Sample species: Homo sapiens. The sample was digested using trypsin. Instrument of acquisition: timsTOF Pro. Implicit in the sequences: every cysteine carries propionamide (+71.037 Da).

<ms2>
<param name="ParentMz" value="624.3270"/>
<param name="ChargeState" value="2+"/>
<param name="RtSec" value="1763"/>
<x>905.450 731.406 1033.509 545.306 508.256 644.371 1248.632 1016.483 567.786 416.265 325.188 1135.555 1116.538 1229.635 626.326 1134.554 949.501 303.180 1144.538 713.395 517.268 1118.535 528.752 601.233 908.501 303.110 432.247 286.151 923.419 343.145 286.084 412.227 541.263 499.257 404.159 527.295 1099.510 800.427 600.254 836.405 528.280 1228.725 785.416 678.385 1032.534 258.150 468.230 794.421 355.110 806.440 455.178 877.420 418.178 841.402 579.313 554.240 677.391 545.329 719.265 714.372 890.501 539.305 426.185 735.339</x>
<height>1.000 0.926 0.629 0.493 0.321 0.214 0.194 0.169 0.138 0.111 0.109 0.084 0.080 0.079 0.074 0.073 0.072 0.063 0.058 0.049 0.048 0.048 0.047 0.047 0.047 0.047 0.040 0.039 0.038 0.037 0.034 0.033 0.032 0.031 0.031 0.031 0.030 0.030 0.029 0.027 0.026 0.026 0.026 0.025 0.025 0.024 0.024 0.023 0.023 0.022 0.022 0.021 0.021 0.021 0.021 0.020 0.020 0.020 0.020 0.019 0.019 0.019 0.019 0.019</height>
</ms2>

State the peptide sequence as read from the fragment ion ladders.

Taking the precursor at m/z 624.3270 with its charge of 2+, we get a neutral mass of 1246.639 Da.

y series, C-terminal residue first, counted from water plus a proton (19.018):
y2 303.180: +284.162 = a gap that could be Q + R
y3 416.265: +113.085 = L/I
y4 545.306: +129.041 = E
y5 644.371: +99.065 = V
y6 731.406: +87.035 = S
y7 905.450: +174.044 = C(+71.04)
y8 1033.509: +128.059 = Q
y9 1134.554: +101.045 = T
Subtract the last y ion from the whole peptide (MH+): 113.09 = L/I

The steps fix LTQCSVEL<gap 284.162>, where a mass stands for residues that they leave open. Mass does not tell L from I, so L stands for either.

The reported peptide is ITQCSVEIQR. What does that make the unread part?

- QR: calculated 284.160, observed 284.162
The whole peptide comes to 1246.634 Da, against 1246.639 measured.

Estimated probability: 0.99
Annotation:
286.151 y(2)-NH3
303.180 y(2)
325.188 b(3)-H2O
404.159 internal TQC
416.265 y(3)
508.256 y(8)-H2O²⁺
517.268 y(8)²⁺
527.295 y(4)-H2O
528.280 y(4)-NH3
545.306 y(4)
567.786 y(9)²⁺
644.371 y(5)
713.395 y(6)-H2O
714.372 y(6)-NH3
731.406 y(6)
905.450 y(7)
1016.483 y(8)-NH3
1033.509 y(8)
1116.538 y(9)-H2O
1134.554 y(9)
1135.555 y(9)+i